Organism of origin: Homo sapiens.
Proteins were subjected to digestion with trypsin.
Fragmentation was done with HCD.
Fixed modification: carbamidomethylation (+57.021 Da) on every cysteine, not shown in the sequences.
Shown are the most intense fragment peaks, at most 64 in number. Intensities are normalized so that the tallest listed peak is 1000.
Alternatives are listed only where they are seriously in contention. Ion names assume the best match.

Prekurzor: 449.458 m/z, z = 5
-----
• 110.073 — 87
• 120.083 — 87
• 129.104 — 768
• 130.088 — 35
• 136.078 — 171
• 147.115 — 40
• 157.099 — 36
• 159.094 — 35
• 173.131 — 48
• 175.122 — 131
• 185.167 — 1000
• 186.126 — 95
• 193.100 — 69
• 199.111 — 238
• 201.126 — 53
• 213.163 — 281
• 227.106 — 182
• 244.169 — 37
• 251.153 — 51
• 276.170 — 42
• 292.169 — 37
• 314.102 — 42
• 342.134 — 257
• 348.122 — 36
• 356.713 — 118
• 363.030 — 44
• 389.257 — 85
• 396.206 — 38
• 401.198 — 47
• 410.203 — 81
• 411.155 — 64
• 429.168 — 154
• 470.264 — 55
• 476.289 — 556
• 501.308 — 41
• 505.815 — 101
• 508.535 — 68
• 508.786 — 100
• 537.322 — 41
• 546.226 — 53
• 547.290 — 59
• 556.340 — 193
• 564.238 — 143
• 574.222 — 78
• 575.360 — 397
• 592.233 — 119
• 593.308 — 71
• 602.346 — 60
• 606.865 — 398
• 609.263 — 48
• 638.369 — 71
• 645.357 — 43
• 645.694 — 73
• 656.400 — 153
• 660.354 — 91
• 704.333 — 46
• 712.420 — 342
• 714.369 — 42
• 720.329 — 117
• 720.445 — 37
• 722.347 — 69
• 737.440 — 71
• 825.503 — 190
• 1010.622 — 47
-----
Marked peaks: 175.12: y1 +R | 276.17: y2 +T | 389.26: y3 +L | 476.29: y4 +S | 575.36: y5 +V | 712.42: y6 +H | 356.71: y6++ | 825.50: y7 +L | 1010.62: y9 +GK | 505.82: y9++ | 556.34: y10++ +T | 606.87: y11++ +T | 656.40: y12++ +V | 720.45: y13++ +K | 602.35: y16+++ +DSY | 645.36: y17+++ +E | 213.16: b2 +VL | 186.13: y3-H2O++ | 185.17: a2 | 173.13: VT-CO internal | 199.11: PE-CO internal | 201.13: VT internal | 227.11: PE internal | 251.15: LH internal | 292.17: YK internal | 342.13: PED internal | 429.17: PEDS internal | 592.23: PEDSY internal | 720.33: PEDSYK internal | 110.07: Imm-H | 136.08: Imm-Y | 645.69: y17+++ 13C
Best candidate: VLPEDSYKVTTGKLHVSLTR, 0.99
Elemental formula: C100H167N27O31; Theoretical neutral mass: 2242.2321 Da; Share of listed intensity explained: 69%; Bonds covered: 15 of 19; Protein: Omega-hydroxyceramide transacylase (PNPLA1, Q8N8W4); Protein positions: 107-126; Species: Homo sapiens; Precursor neutral mass: 2242.254 Da; Order not fixed by the main ion series: V1-L2, D5-Y7, G12-K13